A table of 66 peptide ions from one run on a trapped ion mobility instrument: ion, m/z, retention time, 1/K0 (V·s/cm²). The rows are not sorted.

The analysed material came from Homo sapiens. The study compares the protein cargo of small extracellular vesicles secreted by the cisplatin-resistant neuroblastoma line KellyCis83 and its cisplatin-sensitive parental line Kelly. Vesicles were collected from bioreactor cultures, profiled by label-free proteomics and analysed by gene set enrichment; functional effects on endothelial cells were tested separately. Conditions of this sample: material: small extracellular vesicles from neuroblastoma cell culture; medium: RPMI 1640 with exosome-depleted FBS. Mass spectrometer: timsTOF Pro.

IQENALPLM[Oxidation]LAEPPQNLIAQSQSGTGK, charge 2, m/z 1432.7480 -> 1/K0 1.370, RT 46.2 min
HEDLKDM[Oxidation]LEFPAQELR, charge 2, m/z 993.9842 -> 1/K0 1.142, RT 32.2 min
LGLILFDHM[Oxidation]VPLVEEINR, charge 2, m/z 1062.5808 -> 1/K0 1.226, RT 50.9 min
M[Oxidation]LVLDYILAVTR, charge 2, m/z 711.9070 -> 1/K0 1.008, RT 55.9 min
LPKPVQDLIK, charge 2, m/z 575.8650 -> 1/K0 0.904, RT 27.9 min
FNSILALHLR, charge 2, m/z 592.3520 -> 1/K0 0.951, RT 34.9 min
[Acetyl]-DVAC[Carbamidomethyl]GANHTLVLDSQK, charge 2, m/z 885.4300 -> 1/K0 1.101, RT 24.1 min
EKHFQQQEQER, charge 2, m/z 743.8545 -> 1/K0 0.957, RT 8.8 min
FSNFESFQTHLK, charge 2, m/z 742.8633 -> 1/K0 1.035, RT 28.1 min
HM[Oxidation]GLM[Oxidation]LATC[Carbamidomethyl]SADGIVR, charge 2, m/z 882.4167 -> 1/K0 1.080, RT 25.9 min
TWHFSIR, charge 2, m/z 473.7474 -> 1/K0 0.804, RT 25.4 min
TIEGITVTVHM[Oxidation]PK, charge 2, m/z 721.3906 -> 1/K0 1.054, RT 23.1 min
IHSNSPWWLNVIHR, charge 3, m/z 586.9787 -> 1/K0 0.868, RT 36.7 min
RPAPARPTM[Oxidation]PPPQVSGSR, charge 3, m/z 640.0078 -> 1/K0 0.859, RT 10.5 min
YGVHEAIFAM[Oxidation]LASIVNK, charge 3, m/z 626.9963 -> 1/K0 0.825, RT 47.7 min
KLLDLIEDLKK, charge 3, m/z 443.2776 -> 1/K0 0.757, RT 37.2 min
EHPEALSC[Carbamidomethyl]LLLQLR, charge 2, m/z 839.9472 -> 1/K0 1.064, RT 44.7 min
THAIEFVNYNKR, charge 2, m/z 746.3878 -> 1/K0 1.028, RT 16.2 min
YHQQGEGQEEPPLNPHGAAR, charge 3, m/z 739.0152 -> 1/K0 0.883, RT 12.1 min
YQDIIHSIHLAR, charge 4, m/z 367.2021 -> 1/K0 0.742, RT 28.2 min
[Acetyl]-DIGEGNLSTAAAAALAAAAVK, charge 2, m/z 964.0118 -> 1/K0 1.303, RT 53.6 min
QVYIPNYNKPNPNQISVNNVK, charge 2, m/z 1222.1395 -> 1/K0 1.233, RT 28.8 min
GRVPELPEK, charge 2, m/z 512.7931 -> 1/K0 0.822, RT 14.3 min
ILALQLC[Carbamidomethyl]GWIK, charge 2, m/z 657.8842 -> 1/K0 0.940, RT 49.4 min
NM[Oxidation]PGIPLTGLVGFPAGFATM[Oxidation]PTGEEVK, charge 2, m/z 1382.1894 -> 1/K0 1.356, RT 53.7 min
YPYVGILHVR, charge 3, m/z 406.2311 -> 1/K0 0.758, RT 31.1 min
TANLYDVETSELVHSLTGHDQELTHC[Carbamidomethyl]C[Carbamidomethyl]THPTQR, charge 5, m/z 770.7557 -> 1/K0 0.997, RT 37.1 min
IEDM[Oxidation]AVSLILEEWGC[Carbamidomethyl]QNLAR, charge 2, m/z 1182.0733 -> 1/K0 1.256, RT 55.3 min
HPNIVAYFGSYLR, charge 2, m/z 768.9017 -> 1/K0 1.028, RT 42.5 min
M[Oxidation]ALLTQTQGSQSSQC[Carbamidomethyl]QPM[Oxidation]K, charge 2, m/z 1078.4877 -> 1/K0 1.145, RT 16.0 min
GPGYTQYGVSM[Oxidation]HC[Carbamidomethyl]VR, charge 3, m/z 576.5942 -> 1/K0 0.833, RT 15.9 min
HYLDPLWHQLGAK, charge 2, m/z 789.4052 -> 1/K0 1.037, RT 33.6 min
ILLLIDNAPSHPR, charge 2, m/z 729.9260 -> 1/K0 1.039, RT 31.2 min
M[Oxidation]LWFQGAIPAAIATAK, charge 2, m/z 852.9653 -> 1/K0 1.084, RT 48.7 min
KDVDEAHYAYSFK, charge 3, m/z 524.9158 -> 1/K0 0.847, RT 17.6 min
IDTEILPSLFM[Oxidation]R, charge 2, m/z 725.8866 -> 1/K0 0.984, RT 47.4 min
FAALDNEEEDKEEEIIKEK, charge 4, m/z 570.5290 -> 1/K0 0.841, RT 26.8 min
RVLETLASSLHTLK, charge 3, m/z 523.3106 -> 1/K0 0.851, RT 29.5 min
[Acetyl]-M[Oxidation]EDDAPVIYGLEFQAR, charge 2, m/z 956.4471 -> 1/K0 1.219, RT 49.8 min
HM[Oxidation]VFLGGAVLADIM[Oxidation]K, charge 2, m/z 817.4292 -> 1/K0 1.055, RT 38.4 min
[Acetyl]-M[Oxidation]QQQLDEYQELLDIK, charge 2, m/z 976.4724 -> 1/K0 1.169, RT 48.6 min
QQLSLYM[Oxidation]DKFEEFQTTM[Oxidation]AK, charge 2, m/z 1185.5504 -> 1/K0 1.223, RT 33.2 min
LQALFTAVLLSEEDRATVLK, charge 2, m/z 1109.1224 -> 1/K0 1.350, RT 50.6 min
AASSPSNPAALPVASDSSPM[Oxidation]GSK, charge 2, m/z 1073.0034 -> 1/K0 1.147, RT 22.7 min
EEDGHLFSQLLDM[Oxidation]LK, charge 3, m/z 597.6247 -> 1/K0 0.823, RT 48.8 min
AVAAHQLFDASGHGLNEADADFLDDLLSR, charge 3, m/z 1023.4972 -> 1/K0 1.076, RT 50.7 min
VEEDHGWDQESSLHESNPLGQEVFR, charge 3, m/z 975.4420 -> 1/K0 0.980, RT 33.3 min
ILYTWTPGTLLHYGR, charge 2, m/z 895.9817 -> 1/K0 1.166, RT 43.6 min
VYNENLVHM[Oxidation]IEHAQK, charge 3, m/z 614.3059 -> 1/K0 0.867, RT 21.2 min
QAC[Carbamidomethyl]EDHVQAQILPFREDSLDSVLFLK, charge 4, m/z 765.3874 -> 1/K0 1.008, RT 49.7 min
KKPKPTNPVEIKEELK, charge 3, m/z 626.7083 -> 1/K0 0.882, RT 12.3 min
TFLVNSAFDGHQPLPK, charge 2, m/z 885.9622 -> 1/K0 1.142, RT 33.2 min
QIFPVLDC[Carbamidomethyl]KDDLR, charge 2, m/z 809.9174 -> 1/K0 1.095, RT 34.5 min
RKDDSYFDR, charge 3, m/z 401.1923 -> 1/K0 0.726, RT 10.3 min
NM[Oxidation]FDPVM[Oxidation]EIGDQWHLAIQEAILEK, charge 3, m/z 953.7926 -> 1/K0 1.001, RT 56.6 min
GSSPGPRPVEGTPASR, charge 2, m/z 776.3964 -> 1/K0 1.016, RT 10.8 min
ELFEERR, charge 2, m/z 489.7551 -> 1/K0 0.812, RT 12.8 min
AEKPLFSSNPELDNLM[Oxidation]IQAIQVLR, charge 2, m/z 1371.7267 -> 1/K0 1.358, RT 50.9 min
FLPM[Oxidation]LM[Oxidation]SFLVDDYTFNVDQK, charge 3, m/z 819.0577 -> 1/K0 1.013, RT 56.7 min
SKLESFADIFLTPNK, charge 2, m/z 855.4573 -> 1/K0 1.078, RT 44.1 min
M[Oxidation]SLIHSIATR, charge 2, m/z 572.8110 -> 1/K0 0.887, RT 18.0 min
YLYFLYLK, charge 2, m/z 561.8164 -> 1/K0 0.904, RT 47.2 min
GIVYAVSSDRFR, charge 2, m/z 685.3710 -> 1/K0 1.011, RT 24.0 min
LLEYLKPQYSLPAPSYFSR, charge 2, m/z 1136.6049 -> 1/K0 1.244, RT 44.1 min
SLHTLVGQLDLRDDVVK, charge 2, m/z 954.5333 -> 1/K0 1.195, RT 35.0 min
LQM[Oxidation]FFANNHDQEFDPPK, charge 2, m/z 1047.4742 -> 1/K0 1.197, RT 29.2 min